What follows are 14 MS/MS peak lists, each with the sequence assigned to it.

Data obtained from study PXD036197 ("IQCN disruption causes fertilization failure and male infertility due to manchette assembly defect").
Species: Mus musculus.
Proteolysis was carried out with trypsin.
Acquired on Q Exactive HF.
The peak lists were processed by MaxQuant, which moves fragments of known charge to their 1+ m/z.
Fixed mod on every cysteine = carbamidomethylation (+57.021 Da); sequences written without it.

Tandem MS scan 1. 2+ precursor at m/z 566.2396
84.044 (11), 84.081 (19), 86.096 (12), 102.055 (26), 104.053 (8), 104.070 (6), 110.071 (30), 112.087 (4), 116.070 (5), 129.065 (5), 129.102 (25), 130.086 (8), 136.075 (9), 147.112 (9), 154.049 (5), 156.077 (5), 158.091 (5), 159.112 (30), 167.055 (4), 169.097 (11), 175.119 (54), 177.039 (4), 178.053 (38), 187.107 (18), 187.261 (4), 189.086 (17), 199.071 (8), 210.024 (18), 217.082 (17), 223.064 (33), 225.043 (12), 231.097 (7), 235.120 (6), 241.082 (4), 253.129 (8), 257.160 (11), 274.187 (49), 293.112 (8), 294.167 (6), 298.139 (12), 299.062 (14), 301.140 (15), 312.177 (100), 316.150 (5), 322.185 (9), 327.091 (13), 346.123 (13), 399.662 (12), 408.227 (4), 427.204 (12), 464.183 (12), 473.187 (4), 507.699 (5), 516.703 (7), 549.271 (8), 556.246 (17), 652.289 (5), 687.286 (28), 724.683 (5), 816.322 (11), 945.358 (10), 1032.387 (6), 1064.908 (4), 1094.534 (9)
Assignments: {"y1": 175.119, "y2": 312.177, "y3": 427.204, "y4": 556.246, "y5": 687.286, "y6": 816.322, "y7": 945.358, "y7^2": 473.187, "y8^2": 516.703, "b2": 187.107, "b3": 316.150, "y1-NH3": 158.091, "y2-H2O": 294.167, "y6-H2O^2": 399.662, "y7-H2O^2": 464.183, "y8-H2O^2": 507.699, "b2-H2O": 169.097, "b3-H2O": 298.139, "a2": 159.112, "SE-CO internal": 189.086, "SE-H2O internal": 199.071, "SE internal": 217.082, "SEE internal": 346.123, "imm E-H2O": 84.044, "imm E": 102.055, "imm M": 104.053, "imm H": 110.071, "imm R-NH3": 112.087}
Rank 1: VSEEMEDHR, confident, 99%
Molecular formula: C44H70N14O19S; Monoisotopic mass: 1130.4662 Da; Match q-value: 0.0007; Measured neutral mass: 1130.465 Da; Stretches of unproven order: none

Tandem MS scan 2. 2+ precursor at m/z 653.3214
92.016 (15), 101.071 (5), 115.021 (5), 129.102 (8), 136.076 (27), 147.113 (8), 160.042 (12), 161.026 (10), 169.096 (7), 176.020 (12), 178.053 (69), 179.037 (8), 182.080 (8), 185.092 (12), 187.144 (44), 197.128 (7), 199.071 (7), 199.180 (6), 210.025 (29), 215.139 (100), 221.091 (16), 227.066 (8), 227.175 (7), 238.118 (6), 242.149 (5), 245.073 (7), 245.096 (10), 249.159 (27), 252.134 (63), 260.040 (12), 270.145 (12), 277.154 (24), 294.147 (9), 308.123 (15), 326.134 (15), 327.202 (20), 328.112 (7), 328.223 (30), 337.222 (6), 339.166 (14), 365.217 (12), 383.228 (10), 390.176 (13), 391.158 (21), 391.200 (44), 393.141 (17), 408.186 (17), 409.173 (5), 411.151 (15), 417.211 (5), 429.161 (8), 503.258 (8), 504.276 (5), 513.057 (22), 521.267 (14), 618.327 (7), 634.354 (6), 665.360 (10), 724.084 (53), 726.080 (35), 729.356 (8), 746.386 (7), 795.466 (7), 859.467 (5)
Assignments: {"y1": 147.113, "y2": 294.147, "y3": 391.200, "y4": 504.276, "y5": 618.327, "y6": 746.386, "y7": 859.467, "b2": 245.073, "y1-H2O": 129.102, "y3-CH4SO": 327.202, "y6-NH3": 729.356, "y7-CH4SO": 795.466, "b2-H2O": 227.066, "b3-H2O": 328.112, "b4-H2O": 429.161, "imm Q": 101.071}
Rank 1: EDTTLQNLPM[+15.9949]K, fairly confident, 90%
Molecular formula: C54H92N14O21S; Monoisotopic mass: 1304.6282 Da; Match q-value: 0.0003; Measured neutral mass: 1304.628 Da; Stretches of unproven order: E1-D2

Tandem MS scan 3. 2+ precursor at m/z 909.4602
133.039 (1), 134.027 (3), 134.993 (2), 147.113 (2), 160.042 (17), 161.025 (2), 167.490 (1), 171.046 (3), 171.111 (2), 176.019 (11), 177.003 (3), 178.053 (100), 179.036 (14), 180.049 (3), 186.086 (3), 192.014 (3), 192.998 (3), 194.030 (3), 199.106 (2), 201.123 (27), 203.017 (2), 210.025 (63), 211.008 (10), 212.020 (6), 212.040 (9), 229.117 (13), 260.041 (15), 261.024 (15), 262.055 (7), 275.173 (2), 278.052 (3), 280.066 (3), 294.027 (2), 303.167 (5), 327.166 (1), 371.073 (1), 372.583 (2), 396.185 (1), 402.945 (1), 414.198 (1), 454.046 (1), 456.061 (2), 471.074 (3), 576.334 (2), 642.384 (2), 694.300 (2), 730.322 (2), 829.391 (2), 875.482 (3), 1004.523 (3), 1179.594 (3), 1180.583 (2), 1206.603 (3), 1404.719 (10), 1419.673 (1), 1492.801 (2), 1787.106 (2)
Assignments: {"y1": 147.113, "y2": 275.173, "y5": 576.334, "y8": 875.482, "y9": 1004.523, "y13": 1404.719, "b2": 229.117, "b4": 414.198, "b4-H2O": 396.185, "a2": 201.123}
Rank 1: DIGQPTTTEAEVTTVQK, confident, 99%
Molecular formula: C76H128N20O31; Monoisotopic mass: 1816.9054 Da; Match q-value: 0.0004; Measured neutral mass: 1816.906 Da; Stretches of unproven order: D1-I2, G3-Q4, P5-T8, A10-V12, T13-V15

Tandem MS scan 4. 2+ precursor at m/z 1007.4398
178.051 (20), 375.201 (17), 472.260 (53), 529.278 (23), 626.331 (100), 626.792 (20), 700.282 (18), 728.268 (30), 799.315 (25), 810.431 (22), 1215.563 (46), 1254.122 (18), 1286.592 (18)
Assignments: {"y3": 375.201, "y4": 472.260, "y5": 529.278, "y6": 626.331, "y8": 810.431, "y13": 1215.563, "y14": 1286.592, "b7": 728.268, "b8": 799.315, "a7": 700.282}
Rank 1: SCSQAGHAGSSSSPSPGPPMK, fairly confident, 90%
Molecular formula: C80H128N26O31S2; Monoisotopic mass: 2012.8680 Da; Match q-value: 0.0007; Measured neutral mass: 2012.865 Da; Stretches of unproven order: S1-H7, G9-S13, P14-S15, P19-K21

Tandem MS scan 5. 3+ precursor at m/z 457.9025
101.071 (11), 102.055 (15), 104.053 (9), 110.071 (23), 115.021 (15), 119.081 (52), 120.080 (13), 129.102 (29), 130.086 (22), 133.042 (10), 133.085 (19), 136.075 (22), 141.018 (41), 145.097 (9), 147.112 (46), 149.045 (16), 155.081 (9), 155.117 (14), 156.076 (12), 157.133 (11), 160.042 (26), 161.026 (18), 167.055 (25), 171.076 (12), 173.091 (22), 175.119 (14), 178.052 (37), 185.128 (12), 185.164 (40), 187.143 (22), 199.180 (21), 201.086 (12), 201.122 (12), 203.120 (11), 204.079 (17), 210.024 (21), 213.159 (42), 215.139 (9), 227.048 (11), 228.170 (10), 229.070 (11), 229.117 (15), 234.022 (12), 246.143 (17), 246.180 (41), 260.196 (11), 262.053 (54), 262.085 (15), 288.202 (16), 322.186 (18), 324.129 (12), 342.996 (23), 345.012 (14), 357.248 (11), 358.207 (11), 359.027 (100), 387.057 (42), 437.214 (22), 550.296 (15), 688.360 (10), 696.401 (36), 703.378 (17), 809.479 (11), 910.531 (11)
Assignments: {"y1": 147.112, "y2": 260.196, "y3^2": 187.143, "y6": 696.401, "y7": 809.479, "y8": 910.531, "b2": 262.085, "y1-H2O": 129.102, "y1-NH3": 130.086, "imm E": 102.055, "imm H": 110.071, "imm C(cam)": 133.042}
Rank 1: TCAETLGEHIIK, fairly confident, 90%
Molecular formula: C58H98N16O20S; Monoisotopic mass: 1370.6864 Da; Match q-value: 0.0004; Measured neutral mass: 1370.686 Da; Stretches of unproven order: T1-C2, A3-E4, G7-H9

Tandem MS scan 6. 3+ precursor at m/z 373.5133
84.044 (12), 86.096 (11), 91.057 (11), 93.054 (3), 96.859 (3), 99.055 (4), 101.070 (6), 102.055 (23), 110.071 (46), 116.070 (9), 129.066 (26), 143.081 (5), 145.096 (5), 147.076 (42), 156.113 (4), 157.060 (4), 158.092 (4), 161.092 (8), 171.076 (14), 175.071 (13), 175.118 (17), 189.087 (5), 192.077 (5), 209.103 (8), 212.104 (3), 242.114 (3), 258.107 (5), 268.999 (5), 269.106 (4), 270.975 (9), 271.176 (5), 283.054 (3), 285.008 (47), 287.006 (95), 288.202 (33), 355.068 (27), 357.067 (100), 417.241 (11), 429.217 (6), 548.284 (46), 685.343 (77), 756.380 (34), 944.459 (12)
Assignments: {"y1": 175.118, "y2": 288.202, "y3": 417.241, "y4": 548.284, "y5": 685.343, "y6": 756.380, "y7^2": 429.217, "y8": 944.459, "b2": 175.071, "y1-NH3": 158.092, "y2-NH3": 271.176, "b2-H2O": 157.060, "a2": 147.076, "ST-CO internal": 161.092, "ST-H2O internal": 171.076, "ST internal": 189.087, "AH internal": 209.103, "HM internal": 269.106, "imm E-H2O": 84.044, "imm L/I": 86.096, "imm E": 102.055, "imm H": 110.071}
Rank 1: SSSTAHMELR, confident, 99%
Molecular formula: C44H75N15O17S; Monoisotopic mass: 1117.5186 Da; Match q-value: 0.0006; Measured neutral mass: 1117.518 Da; Stretches of unproven order: none

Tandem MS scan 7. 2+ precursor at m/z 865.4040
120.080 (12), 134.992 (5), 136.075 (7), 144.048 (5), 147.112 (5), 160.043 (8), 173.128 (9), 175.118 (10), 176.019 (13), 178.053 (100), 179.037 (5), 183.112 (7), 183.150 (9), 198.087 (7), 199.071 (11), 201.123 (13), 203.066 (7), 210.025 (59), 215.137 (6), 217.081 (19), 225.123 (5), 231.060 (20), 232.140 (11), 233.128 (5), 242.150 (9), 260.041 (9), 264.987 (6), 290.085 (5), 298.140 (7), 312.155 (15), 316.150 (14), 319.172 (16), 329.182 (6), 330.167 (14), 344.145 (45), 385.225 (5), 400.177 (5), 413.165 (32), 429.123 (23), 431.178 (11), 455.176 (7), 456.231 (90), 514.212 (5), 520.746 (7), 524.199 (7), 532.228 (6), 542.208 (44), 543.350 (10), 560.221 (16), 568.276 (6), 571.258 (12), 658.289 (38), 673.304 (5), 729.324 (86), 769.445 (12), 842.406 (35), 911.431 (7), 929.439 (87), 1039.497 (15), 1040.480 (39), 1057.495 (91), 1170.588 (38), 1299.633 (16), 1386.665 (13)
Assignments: {"y1": 175.118, "y2": 232.140, "y3": 319.172, "y4": 456.231, "y5": 571.258, "y6": 658.289, "y7": 729.324, "y8": 842.406, "y9": 929.439, "y10": 1057.495, "y11": 1170.588, "y12": 1299.633, "y13": 1386.665, "b2": 231.060, "b3": 344.145, "b4": 431.178, "b5": 560.221, "b6": 673.304, "y9-H2O": 911.431, "y10-H2O": 1039.497, "y10-NH3": 1040.480, "y10-NH3^2": 520.746, "b4-H2O": 413.165, "b5-H2O": 542.208, "a2": 203.066, "a3": 316.150, "a5": 532.228, "IS-CO internal": 173.128, "IS-H2O internal": 183.112, "SE-H2O internal": 199.071, "IS internal": 201.123, "SE internal": 217.081, "IQ internal": 242.150, "ISE-H2O internal": 312.155, "IQS internal": 329.182, "ISE internal": 330.167}
Rank 1: DDISEIQSLASDHSGR, confident, 99%
Molecular formula: C69H112N22O30; Monoisotopic mass: 1728.7915 Da; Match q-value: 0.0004; Measured neutral mass: 1728.793 Da; Stretches of unproven order: none

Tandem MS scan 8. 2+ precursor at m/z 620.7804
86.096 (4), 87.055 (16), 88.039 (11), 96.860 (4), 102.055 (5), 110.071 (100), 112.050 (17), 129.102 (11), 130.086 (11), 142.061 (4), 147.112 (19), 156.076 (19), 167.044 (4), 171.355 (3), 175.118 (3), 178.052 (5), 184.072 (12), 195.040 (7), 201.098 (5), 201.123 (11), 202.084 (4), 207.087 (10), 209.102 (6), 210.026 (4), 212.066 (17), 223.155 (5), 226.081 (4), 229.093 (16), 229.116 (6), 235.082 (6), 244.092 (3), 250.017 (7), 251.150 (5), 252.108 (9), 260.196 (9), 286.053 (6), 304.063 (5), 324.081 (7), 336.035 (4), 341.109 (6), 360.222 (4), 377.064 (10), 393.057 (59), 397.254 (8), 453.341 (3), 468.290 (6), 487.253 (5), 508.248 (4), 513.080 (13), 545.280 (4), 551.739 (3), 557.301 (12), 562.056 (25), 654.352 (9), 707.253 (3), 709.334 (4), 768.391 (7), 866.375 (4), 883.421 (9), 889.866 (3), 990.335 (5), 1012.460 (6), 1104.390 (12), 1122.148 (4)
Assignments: {"y1": 147.112, "y2": 260.196, "y3": 397.254, "y4": 468.290, "y6": 654.352, "y7": 768.391, "y8": 883.421, "y9": 1012.460, "b2": 229.093, "y1-H2O": 129.102, "y1-NH3": 130.086, "b2-NH3": 212.066, "b3-NH3": 341.109, "a1": 87.055, "a2": 201.098, "imm L/I": 86.096, "imm D": 88.039, "imm E": 102.055, "imm H": 110.071}
Rank 1: NNEDNGEAHLK, confident, 99%
Molecular formula: C49H77N17O21; Monoisotopic mass: 1239.5480 Da; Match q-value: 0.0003; Measured neutral mass: 1239.546 Da; Stretches of unproven order: G6-E7

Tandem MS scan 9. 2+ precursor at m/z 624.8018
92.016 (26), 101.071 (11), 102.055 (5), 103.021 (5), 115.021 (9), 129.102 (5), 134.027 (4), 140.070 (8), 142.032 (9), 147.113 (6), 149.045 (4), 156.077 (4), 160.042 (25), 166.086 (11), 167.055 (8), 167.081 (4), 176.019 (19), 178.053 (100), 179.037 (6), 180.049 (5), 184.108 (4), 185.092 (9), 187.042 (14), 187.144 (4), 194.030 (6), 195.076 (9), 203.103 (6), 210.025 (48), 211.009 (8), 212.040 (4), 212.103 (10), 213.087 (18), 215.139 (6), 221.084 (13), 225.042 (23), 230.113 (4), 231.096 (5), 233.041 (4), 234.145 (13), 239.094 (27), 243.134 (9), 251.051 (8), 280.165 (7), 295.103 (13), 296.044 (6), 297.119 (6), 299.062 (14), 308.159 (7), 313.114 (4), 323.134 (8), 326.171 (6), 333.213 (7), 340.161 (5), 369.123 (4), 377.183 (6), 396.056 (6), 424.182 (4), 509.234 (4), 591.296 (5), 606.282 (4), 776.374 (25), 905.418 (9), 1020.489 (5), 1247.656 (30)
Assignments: {"y1": 147.113, "y2": 234.145, "y3": 333.213, "y5": 591.296, "y7": 776.374, "y8": 905.418, "b2": 231.096, "y1-H2O": 129.102, "b2-H2O": 213.087, "b3-H2O": 326.171, "a1": 102.055, "a2": 203.103, "imm Q": 101.071}
Rank 1: ETLEGQEEVSK, fairly confident, 90%
Molecular formula: C51H85N13O23; Monoisotopic mass: 1247.5881 Da; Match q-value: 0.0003; Measured neutral mass: 1247.589 Da; Stretches of unproven order: E1-T2, G5-Q6

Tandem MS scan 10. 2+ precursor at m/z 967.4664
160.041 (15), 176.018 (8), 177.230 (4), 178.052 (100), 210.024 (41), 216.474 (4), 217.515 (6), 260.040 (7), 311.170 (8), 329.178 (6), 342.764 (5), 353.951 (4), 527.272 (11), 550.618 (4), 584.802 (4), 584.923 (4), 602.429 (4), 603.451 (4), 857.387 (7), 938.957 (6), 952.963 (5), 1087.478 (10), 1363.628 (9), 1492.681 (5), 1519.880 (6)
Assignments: {"y5": 527.272, "y8": 857.387, "y10": 1087.478, "y12": 1363.628, "y13": 1492.681, "b3": 329.178, "b3-H2O": 311.170}
Rank 1: LTNLEYLTESQDSGAHR, fairly confident, 90%
Molecular formula: C81H128N24O31; Monoisotopic mass: 1932.9177 Da; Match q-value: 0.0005; Measured neutral mass: 1932.918 Da; Stretches of unproven order: L1-N3, Y6-L7, T8-E9, S10-D12, S13-R17

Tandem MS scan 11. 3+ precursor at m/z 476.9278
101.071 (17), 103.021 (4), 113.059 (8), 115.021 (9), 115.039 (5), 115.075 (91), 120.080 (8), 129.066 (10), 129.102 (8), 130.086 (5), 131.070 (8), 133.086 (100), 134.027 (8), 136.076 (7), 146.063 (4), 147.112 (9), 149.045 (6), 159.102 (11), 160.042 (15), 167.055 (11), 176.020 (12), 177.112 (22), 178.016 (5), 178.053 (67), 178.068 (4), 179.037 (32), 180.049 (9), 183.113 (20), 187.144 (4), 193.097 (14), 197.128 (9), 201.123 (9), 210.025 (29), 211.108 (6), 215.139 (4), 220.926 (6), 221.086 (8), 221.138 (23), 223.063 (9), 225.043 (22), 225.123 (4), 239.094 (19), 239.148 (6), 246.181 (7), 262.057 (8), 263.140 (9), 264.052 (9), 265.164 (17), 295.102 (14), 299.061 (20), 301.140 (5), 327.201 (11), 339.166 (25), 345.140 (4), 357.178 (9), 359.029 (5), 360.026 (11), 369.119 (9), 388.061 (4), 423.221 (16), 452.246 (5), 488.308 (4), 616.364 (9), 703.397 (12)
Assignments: {"y1": 147.112, "y2": 246.181, "y4": 488.308, "y6": 616.364, "y7": 703.397, "b3": 357.178, "y1-H2O": 129.102, "y1-NH3": 130.086, "b2-H2O": 211.108, "b3-H2O": 339.166, "b4-H2O": 452.246, "a2": 201.123, "imm Q": 101.071}
Rank 1: EVQLQQSGAELVK, fairly confident, 90%
Molecular formula: C61H105N17O22; Monoisotopic mass: 1427.7620 Da; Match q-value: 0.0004; Measured neutral mass: 1427.762 Da; Stretches of unproven order: E1-Q3, L4-Q6, G8-A9, E10-L11

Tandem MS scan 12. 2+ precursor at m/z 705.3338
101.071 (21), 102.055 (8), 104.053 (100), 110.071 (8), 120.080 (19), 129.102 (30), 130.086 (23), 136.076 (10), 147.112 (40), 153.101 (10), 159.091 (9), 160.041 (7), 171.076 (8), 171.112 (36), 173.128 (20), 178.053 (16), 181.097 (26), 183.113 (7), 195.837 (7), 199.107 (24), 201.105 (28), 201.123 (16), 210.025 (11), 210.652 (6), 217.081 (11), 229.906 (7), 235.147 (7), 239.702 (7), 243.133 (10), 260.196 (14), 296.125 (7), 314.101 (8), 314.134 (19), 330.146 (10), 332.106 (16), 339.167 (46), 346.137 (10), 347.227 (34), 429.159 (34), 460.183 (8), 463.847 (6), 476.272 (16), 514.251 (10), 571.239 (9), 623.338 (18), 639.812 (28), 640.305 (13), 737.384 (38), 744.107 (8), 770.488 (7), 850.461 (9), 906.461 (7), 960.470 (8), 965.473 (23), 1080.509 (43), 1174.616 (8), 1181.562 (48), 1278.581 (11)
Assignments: {"y1": 147.112, "y2": 260.196, "y3": 347.227, "y4": 476.272, "y5": 623.338, "y6": 737.384, "y7": 850.461, "y9": 1080.509, "y10": 1181.562, "y11^2": 639.812, "b3": 330.146, "y1-H2O": 129.102, "y1-NH3": 130.086, "a2": 201.105, "PT-CO internal": 171.112, "SL-CO internal": 173.128, "PT-H2O internal": 181.097, "SL-H2O internal": 183.113, "PT internal": 199.107, "SL internal": 201.123, "TD internal": 217.081, "PTD-H2O internal": 296.125, "PTD internal": 314.134, "TDD internal": 332.106, "PTDD internal": 429.159, "imm E": 102.055, "imm M": 104.053, "imm F": 120.080}
Rank 1: MPTDDINFESLK, confident, 99%
Molecular formula: C61H96N14O22S; Monoisotopic mass: 1408.6544 Da; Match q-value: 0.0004; Measured neutral mass: 1408.653 Da; Stretches of unproven order: none

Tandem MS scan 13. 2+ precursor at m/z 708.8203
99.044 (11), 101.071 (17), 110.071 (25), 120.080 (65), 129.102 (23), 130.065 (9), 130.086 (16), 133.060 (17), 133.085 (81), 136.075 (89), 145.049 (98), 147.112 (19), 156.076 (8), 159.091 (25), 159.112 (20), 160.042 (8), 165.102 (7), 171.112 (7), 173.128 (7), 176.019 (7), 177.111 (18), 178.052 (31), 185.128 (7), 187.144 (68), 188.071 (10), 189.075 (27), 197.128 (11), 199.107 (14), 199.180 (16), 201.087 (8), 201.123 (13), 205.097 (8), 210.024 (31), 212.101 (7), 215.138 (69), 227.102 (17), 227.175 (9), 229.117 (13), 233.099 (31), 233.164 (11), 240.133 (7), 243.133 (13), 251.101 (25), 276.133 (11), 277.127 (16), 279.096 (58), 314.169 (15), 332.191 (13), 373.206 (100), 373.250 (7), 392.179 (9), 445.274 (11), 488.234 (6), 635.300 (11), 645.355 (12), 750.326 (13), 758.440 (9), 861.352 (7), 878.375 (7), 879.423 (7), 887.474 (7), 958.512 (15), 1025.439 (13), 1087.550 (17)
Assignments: {"y1": 147.112, "y3": 373.206, "y4": 488.234, "y5": 635.300, "y6": 750.326, "y7": 878.375, "b2": 279.096, "b3": 392.179, "y1-H2O": 129.102, "y1-NH3": 130.086, "y7-NH3": 861.352, "a2": 251.101, "imm Q": 101.071, "imm F": 120.080, "imm Y": 136.075}
Rank 1: YDIFQDFDPEK, confident, 99%
Molecular formula: C66H89N13O22; Monoisotopic mass: 1415.6245 Da; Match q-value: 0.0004; Measured neutral mass: 1415.626 Da; Stretches of unproven order: Y1-D2, P9-E10

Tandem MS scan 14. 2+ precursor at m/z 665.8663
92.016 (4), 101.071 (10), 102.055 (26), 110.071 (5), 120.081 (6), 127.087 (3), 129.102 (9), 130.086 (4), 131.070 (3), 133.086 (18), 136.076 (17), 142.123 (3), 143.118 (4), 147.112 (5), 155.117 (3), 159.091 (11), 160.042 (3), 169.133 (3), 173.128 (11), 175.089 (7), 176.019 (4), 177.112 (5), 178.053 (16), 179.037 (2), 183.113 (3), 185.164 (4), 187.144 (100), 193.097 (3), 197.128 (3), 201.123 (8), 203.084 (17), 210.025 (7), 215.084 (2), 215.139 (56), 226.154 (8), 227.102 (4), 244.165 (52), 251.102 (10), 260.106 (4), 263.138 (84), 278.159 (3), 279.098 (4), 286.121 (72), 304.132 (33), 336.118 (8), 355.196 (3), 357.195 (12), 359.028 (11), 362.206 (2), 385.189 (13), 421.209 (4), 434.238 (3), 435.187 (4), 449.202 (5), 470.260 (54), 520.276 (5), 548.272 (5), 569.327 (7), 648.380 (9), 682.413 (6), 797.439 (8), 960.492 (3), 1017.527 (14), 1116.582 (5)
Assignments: {"y1": 147.112, "y2": 244.165, "y10": 1116.582, "b2": 215.139, "y1-H2O": 129.102, "y1-NH3": 130.086, "y2-H2O": 226.154, "b2-H2O": 197.128, "a2": 187.144, "LTF internal": 362.206, "imm E": 102.055, "imm F": 120.081}
Rank 1: TLTFEDIPGIPK, fairly confident, 85%
Molecular formula: C62H99N13O19; Monoisotopic mass: 1329.7180 Da; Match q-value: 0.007; Measured neutral mass: 1329.718 Da; Stretches of unproven order: T1-L2, T3-I10